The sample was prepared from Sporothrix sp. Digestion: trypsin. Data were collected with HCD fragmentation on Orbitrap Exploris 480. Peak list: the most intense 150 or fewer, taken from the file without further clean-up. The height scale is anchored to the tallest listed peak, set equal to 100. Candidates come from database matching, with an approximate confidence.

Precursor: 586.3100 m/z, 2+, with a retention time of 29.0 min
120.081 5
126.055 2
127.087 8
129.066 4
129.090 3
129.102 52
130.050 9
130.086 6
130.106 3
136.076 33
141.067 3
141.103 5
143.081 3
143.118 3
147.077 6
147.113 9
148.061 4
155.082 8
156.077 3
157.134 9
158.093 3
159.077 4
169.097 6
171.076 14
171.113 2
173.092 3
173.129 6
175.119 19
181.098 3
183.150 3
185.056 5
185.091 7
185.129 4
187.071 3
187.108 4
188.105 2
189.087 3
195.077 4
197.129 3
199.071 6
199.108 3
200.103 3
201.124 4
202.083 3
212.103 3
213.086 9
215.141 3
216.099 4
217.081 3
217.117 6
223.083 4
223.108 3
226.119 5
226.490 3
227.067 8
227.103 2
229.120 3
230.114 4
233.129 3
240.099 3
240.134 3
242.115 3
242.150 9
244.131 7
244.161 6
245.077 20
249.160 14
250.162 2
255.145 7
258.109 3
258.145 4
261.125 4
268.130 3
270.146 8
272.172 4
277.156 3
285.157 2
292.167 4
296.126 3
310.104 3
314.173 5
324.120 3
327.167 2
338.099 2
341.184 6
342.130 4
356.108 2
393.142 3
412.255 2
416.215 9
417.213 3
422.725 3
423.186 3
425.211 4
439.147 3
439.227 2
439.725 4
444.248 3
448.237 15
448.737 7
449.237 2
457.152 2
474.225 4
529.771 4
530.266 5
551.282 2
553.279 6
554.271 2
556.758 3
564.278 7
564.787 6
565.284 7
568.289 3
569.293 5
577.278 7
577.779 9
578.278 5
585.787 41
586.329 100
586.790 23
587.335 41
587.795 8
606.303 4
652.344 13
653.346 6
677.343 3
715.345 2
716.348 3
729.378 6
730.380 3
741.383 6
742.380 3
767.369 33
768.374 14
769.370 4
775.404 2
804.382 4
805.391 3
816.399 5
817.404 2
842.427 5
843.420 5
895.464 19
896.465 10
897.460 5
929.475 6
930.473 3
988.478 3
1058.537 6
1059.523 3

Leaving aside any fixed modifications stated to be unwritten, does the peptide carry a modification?
Modifications to report: none.

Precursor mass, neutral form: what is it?
1170.605 Da, calculated as (m/z − 1.00728) × 2.

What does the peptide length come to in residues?
A total of 9 residues.

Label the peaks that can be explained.
mz,ion
136.076,imm. Y
158.093,y1-NH3
175.119,y1
249.160,a2
250.162,a2+i
268.130,y4-H2O²⁺
277.156,b2
425.211,y3
439.227,y7-H2O²⁺
439.725,y7-NH3²⁺
448.237,y7²⁺
448.737,y7²⁺+i
449.237,y7²⁺+2i
529.771,y8²⁺
553.279,y4
652.344,y5
653.346,y5+i
767.369,y6
768.374,y6+i
895.464,y7
896.465,y7+i
1058.537,y8

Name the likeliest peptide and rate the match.
LYKDVQSYR
Conf.: 0.99

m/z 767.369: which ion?
At m/z 767.369 the ion is y6, which denotes the last 6 residues (DVQSYR), charge 1+.

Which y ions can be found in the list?
y1, y3, y4, y5, y6, y7 and y8.

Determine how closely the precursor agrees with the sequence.
Theory gives m/z 586.3089; the error is then +1.8 ppm.

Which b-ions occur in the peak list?
b2.